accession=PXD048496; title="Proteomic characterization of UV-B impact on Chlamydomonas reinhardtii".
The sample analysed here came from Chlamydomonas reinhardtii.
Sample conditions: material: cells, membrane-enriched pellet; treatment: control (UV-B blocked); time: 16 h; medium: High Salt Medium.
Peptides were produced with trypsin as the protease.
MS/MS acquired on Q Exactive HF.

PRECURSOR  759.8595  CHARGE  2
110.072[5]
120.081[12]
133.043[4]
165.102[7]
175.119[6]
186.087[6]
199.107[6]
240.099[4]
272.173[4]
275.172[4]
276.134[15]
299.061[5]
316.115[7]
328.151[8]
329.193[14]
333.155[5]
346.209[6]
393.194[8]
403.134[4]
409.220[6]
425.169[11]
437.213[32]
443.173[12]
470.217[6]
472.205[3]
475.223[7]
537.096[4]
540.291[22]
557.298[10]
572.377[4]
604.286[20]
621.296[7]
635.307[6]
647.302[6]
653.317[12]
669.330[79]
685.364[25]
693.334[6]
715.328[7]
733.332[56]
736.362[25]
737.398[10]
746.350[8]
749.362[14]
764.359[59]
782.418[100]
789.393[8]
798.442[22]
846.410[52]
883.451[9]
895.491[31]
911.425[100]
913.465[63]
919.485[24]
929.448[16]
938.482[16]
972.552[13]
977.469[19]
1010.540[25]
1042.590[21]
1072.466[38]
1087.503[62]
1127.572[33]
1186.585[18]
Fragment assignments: 175.119 = y_1 | 393.194 = y_3 | 621.296 = y_5 | 749.362 = y_6 | 977.469 = y_8 | 199.107 = b_2 | 328.151 = b_3 | 443.173 = b_4 | 329.193 = y_3-64 | 685.364 = y_6-64 | 798.442 = y_7-64 | 1127.572 = y_10-64 | 425.169 = b_4-18
Best match: [+27.9949]-VAEDVDLQEVAM[+15.9949]R
Conf.: possible, 40%
Not ruled out: none of these, possible, 60%